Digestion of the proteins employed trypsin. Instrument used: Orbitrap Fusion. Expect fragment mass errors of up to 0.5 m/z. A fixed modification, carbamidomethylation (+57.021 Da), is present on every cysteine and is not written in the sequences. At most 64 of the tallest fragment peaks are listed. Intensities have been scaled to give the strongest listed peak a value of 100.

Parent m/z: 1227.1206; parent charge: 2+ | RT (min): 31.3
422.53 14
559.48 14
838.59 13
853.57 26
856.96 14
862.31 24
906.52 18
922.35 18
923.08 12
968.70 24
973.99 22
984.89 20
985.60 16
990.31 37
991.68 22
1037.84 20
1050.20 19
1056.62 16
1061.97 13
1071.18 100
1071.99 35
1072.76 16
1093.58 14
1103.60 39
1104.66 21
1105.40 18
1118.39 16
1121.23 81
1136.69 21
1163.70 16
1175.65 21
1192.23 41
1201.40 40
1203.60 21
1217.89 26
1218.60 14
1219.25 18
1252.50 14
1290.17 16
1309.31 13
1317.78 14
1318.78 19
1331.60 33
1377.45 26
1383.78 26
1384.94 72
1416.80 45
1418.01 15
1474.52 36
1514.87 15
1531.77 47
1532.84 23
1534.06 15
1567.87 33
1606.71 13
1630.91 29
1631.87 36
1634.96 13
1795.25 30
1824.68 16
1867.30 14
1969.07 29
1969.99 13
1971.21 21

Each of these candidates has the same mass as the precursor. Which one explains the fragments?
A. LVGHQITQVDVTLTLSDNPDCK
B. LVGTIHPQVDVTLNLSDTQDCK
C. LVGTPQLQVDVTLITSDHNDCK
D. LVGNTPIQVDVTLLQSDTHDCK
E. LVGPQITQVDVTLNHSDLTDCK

Answer: D (LVGNTPIQVDVTLLQSDTHDCK). b and y ions matched in the spectrum: 3 for A, 5 for B, 2 for C, 15 for D and 4 for E.

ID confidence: confident
Labelled peaks: 559.48: y4, 862.31: y7, 990.31: y8, 1103.60: y9, 1104.66: y9 isotope, 1121.23: y20 2+, 1136.69: b11, 1317.78: y11, 1416.80: y12, 1531.77: y13, 1532.84: y13 isotope, 1630.91: y14, 1631.87: y14 isotope, 1969.07: y17, 1969.99: y17 isotope